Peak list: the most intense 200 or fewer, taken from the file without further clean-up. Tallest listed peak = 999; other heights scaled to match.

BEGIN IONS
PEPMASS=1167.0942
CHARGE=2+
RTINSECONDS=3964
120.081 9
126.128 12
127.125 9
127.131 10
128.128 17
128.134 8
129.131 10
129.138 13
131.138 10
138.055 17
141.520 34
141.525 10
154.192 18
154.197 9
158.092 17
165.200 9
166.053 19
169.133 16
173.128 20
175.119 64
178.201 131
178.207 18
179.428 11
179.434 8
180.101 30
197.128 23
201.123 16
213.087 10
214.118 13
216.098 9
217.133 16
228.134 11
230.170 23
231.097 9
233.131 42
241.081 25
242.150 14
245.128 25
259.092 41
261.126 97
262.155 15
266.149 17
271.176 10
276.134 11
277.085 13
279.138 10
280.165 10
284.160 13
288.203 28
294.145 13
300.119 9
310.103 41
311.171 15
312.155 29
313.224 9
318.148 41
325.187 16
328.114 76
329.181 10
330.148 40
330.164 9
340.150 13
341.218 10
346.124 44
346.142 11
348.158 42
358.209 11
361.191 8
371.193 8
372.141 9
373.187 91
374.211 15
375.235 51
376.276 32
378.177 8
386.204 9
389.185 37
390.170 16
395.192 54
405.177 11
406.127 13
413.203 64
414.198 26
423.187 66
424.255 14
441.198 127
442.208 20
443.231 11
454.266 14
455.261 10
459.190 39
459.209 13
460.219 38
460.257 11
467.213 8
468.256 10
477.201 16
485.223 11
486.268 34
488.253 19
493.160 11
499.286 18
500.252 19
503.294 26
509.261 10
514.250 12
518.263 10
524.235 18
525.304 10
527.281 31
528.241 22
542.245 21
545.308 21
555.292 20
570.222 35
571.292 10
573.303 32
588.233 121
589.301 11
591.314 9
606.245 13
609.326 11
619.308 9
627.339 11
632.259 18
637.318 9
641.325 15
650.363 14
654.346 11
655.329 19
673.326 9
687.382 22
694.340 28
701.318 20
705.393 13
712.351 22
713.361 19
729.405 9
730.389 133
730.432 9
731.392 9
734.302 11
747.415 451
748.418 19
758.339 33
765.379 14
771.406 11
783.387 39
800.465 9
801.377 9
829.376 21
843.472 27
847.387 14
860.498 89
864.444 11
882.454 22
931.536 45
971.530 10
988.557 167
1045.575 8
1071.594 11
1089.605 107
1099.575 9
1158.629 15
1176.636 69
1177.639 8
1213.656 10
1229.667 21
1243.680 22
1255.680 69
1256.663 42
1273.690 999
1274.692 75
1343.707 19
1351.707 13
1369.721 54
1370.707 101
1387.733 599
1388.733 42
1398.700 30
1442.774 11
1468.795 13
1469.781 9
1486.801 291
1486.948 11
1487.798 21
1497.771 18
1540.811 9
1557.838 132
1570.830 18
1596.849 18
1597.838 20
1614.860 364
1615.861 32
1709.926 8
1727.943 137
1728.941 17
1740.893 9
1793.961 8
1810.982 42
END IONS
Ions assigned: y1 at 175.119, y2 at 288.203, y3 at 375.235, y4 at 503.294, y5 at 650.363, y6 at 747.415, y7 at 860.498, y8 at 931.536, y9 at 988.557, y10 at 1089.605, y11 at 1176.636, y12 at 1273.690, y13 at 1387.733, y14 at 1486.801, y15 at 1557.838, y16 at 1614.860, y17 at 1727.943, b2 at 259.092, b3 at 346.124, b4 at 459.209, b5 at 606.245, b8 at 847.387, y1-NH3 at 158.092, y2-NH3 at 271.176, y3-NH3 at 358.209, y4-NH3 at 486.268, y6-H2O at 729.405, y6-NH3 at 730.389, y7-NH3 at 843.472, y9-NH3 at 971.530, y10-H2O at 1071.594, y11-H2O at 1158.629, y12-H2O at 1255.680, y12-NH3 at 1256.663, y13-H2O at 1369.721, y13-NH3 at 1370.707, y14-H2O at 1468.795, y15-NH3 at 1540.811, y16-H2O at 1596.849, y16-NH3 at 1597.838, y17-H2O at 1709.926, y18-CH4SO at 1810.982, b2-H2O at 241.081, b3-H2O at 328.114, b4-H2O at 441.198, b5-CH4SO at 542.245, b5-H2O at 588.233, b6-CH4SO at 655.329, b6-H2O at 701.318, b7-CH4SO at 712.351, b7-H2O at 758.339, b8-CH4SO at 783.387, b8-H2O at 829.376, b9-CH4SO at 882.454, a2 at 231.097, int. SL-CO at 173.128, int. SL at 201.123, int. VN at 214.118, int. QS at 216.098, int. PF-CO at 217.133, int. GAV at 228.134, int. LM(+15.99)-CO at 233.131, int. LGA at 242.150, int. PF at 245.128, int. LM(+15.99) at 261.126, int. FQ at 276.134, int. VNP at 311.171, int. ESL-H2O at 312.155, int. M(+15.99)LG at 318.148, int. QSL at 329.181, int. SLM(+15.99)-H2O at 330.148, int. ESL at 330.164, int. LGAV at 341.218, int. SLM(+15.99) at 348.158, int. PFQ at 373.187, int. LM(+15.99)L at 374.211, int. M(+15.99)LGA at 389.185, int. PSTGA at 414.198, int. PFQS at 460.219, int. ESLM(+15.99) at 477.201, int. PSTGAL at 527.281, int. PFQSL at 573.303, Imm-F at 120.081, reporter at 126.128, reporter at 127.125, reporter at 127.131, reporter at 128.128, reporter at 128.134, reporter at 129.131, reporter at 129.138, reporter at 131.138, y6-NH3 M+1 at 731.392, y6 M+1 at 748.418, y11 M+1 at 1177.639, y12 M+1 at 1274.692, y13 M+1 at 1388.733, y14 M+1 at 1487.798, y16 M+1 at 1615.861, y17 M+1 at 1728.941
Best match: EESLM(+15.99)LGAVNPSTGALPFQSLR (0.99)
Modified residues: oxidation on M5
Cleavages seen: 20 of 21
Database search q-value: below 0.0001
Measured neutral mass: 2332.174 Da
Order taken from the database: none

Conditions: Source organism: Mus musculus. The protein sample was treated with trypsin for digestion. Acquisition: HCD on Orbitrap Fusion Lumos.